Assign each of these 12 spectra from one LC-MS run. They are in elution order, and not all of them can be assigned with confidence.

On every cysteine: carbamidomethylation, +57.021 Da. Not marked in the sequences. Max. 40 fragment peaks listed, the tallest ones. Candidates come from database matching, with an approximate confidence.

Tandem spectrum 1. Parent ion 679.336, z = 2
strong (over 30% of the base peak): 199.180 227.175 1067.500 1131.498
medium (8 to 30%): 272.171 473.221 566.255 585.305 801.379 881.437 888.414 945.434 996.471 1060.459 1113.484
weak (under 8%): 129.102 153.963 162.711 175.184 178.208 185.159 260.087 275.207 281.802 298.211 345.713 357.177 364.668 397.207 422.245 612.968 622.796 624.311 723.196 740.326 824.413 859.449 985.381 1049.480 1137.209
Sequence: IIADGSTDYM[Oxidation]KK
Confidence in the match: 99%
Runners-up: -
Share of listed intensity explained: 81%
Backbone bonds with an ion: 9 of 11
Fragment annotation:
y1-H2O: 129.102
a2: 199.180
b2: 227.175
internal DGS: 260.087
y2: 275.207
b3: 298.211
internal IADG: 357.177
y3: 422.245
y8++: 473.221
y10++: 566.255
y4: 585.305
y11++: 622.796
y6: 801.379
y7-CH4SO: 824.413
y8-CH4SO: 881.437
y7: 888.414
y8: 945.434
y9: 1060.459
y10-CH4SO: 1067.500
y10-H2O: 1113.484
y10: 1131.498

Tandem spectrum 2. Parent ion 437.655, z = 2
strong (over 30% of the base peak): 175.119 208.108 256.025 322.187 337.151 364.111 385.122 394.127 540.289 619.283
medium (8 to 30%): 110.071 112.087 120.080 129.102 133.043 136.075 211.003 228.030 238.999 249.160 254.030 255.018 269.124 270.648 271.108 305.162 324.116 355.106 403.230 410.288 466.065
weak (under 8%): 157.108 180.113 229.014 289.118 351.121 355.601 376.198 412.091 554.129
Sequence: no confident match

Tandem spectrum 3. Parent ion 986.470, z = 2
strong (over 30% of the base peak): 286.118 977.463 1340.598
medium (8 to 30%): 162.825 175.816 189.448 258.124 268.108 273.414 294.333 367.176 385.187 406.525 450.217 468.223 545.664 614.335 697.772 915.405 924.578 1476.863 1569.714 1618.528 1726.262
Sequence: unassigned

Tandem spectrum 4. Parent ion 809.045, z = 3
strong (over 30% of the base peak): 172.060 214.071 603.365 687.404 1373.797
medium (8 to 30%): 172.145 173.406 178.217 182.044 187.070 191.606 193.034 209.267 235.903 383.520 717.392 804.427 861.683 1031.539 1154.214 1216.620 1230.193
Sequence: unknown

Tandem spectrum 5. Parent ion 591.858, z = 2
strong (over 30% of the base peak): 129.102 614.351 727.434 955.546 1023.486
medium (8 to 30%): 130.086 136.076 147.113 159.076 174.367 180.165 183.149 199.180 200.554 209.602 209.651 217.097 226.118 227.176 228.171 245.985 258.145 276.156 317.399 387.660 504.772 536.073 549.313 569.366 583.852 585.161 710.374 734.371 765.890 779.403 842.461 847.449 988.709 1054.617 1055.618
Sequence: KVPHIKFWK
Confidence in the match: 35%
Runners-up: -
Fragment annotation:
y1-H2O: 129.102
y1-NH3: 130.086
y1: 147.113
b2: 228.171
y7: 955.546
y8: 1054.617
y8 isotope: 1055.618

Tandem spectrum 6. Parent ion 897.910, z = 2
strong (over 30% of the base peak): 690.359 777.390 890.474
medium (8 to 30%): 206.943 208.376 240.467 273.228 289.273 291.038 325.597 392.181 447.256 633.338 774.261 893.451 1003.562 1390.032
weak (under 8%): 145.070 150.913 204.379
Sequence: no confident match

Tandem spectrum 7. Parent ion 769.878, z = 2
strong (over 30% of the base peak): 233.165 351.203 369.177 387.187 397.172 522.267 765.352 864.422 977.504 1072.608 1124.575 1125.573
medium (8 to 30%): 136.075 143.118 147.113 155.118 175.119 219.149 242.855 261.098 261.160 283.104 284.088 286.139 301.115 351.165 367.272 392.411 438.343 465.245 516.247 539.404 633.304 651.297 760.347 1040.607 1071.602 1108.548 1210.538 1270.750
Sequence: no reliable match

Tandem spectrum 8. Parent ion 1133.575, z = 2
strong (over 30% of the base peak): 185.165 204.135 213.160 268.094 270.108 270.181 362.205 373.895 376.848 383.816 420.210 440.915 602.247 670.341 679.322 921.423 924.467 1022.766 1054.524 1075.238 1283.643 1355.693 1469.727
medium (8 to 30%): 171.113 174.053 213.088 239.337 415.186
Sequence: unidentified

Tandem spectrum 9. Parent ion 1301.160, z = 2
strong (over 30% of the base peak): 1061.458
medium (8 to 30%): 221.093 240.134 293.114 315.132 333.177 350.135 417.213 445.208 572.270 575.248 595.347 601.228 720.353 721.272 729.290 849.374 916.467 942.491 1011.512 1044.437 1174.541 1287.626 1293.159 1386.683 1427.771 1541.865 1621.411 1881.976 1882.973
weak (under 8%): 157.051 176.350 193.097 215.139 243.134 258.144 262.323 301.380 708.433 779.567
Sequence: EIGYEKPVGELVLLPDMEQQGEK
Confidence in the match: 90%
Runners-up: -
Share of listed intensity explained: 74%
Backbone bonds with an ion: 10 of 22
Fragment annotation:
internal GY-CO: 193.097
a2: 215.139
internal GY: 221.093
b2: 243.134
y2-H2O: 258.144
internal YE: 293.114
internal QGE: 315.132
y3: 333.177
internal GYE: 350.135
b4-H2O: 445.208
y5-NH3: 572.270
internal PVGELV: 595.347
internal PDMEQ: 601.228
b6: 720.353
internal PDMEQQ: 729.290
y7: 849.374
b8: 916.467
b17++: 942.491
y9-NH3: 1044.437
y9: 1061.458
y10: 1174.541
y11: 1287.626
y12: 1386.683
b13: 1427.771
y17: 1881.976
y17 isotope: 1882.973

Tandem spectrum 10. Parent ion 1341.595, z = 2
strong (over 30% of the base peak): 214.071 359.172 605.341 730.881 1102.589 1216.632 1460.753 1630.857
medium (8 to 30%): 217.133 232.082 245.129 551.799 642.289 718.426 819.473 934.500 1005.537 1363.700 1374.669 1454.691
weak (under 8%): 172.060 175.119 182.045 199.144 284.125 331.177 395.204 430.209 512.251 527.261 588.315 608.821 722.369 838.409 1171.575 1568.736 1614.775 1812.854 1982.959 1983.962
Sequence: no reliable match

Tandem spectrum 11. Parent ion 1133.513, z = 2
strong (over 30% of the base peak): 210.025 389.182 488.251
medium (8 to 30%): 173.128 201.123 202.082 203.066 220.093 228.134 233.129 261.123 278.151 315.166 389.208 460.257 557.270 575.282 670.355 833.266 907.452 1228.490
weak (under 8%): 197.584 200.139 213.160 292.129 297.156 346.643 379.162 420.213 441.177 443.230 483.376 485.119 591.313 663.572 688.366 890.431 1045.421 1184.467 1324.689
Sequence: not identified

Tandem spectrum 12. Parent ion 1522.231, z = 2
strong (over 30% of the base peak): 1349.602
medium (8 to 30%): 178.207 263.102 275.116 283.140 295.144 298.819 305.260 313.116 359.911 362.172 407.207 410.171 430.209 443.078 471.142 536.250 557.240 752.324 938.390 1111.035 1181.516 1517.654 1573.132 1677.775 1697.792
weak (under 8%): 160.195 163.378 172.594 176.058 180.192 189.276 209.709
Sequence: VFDFFPAPGQFINTLPAATAADTDETMR
Confidence in the match: 90%
Runners-up: -
Share of listed intensity explained: 62%
Backbone bonds with an ion: 8 of 27
Fragment annotation:
internal FD: 263.102
internal PGQ: 283.140
internal FF: 295.144
b3: 362.172
y3: 407.207
internal FDF: 410.171
internal PGQF: 430.209
y4: 536.250
internal FDFF: 557.240
y6: 752.324
y8: 938.390
y11: 1181.516
y13: 1349.602
y16: 1677.775

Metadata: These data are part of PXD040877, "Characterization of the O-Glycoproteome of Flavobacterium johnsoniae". The sample originates from Flavobacterium johnsoniae UW101. Sample details: strain: UW101; extract: SDS-PAGE gel bands, trypsin digest. Protein digestion was performed with trypsin. Mass spectrometer: Orbitrap Fusion Lumos.